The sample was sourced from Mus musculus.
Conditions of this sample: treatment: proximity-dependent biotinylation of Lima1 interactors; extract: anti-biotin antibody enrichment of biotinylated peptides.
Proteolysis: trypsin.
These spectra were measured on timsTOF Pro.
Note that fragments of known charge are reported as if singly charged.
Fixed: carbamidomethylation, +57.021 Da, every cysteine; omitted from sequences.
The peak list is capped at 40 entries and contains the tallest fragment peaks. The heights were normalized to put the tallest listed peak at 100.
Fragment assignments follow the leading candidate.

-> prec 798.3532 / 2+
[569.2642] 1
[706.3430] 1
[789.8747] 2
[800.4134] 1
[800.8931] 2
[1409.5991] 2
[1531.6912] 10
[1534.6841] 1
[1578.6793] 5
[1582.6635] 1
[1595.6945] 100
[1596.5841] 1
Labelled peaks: 1409.5991 = y13; 1595.6945 = parent
Rank 1: SVNGSGHFCGVAEM[+15.9949]K
Posterior probability: 0.55
Alternative assignments: something unlisted (prob. 0.45)